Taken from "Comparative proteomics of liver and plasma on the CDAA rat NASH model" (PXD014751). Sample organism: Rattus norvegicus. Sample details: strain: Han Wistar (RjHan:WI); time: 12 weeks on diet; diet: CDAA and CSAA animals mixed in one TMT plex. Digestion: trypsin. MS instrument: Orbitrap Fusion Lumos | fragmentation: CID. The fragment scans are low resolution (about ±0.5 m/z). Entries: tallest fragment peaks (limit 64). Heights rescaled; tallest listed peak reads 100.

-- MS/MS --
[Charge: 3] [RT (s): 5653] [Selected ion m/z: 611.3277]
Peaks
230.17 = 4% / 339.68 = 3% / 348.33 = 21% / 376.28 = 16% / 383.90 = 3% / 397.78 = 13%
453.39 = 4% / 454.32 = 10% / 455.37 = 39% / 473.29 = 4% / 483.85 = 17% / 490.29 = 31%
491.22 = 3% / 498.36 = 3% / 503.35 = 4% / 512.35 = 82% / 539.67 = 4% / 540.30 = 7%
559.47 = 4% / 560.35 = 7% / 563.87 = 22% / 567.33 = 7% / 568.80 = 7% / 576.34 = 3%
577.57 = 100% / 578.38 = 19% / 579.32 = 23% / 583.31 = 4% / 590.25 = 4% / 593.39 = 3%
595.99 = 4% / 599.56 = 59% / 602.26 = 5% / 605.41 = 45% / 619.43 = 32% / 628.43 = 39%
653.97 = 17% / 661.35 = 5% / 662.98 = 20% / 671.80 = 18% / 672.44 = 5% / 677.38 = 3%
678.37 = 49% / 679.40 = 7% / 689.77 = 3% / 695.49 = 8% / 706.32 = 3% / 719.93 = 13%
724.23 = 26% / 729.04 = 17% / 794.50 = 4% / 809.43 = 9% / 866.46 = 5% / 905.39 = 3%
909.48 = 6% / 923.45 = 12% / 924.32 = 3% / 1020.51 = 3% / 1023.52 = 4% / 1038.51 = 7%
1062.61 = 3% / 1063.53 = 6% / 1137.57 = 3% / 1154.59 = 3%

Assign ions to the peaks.
  348.33 b4 2+
  376.28 y1
  397.78 b5 2+
  454.32 b2
  455.37 b6 2+
  473.29 y2-NH3
  483.85 b7 2+
  490.29 y2
  491.22 y2 13C
  512.35 b8 2+
  567.33 b3
  577.57 b9 2+ or y3
  605.41 parent-H2O 3+
  619.43 b10-H2O 2+
  628.43 b10 2+
  661.35 y4-NH3
  662.98 b11-H2O 2+
  671.80 b11 2+
  677.38 b4-H2O
  678.37 y4
  679.40 y4 13C
  689.77 y11 2+
  695.49 b4
  719.93 b12-H2O 2+
  729.04 b12 2+
  794.50 b5
  809.43 y5
  866.46 y6
  909.48 b6
  923.45 y7
  924.32 y7 13C
  1020.51 y8-H2O
  1023.52 b8
  1038.51 y8
  1137.57 y9
  1154.59 b9

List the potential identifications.
  (tmt)-SHLQVDGGMTSNK(tmt) (confidence 0.99)

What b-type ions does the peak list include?
b2, b3, b4, b5, b6, b7, b8, b9, b10, b11 and b12.

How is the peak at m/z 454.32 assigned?
m/z 454.32 is b2: the first 2 residues (SH), charge 1+.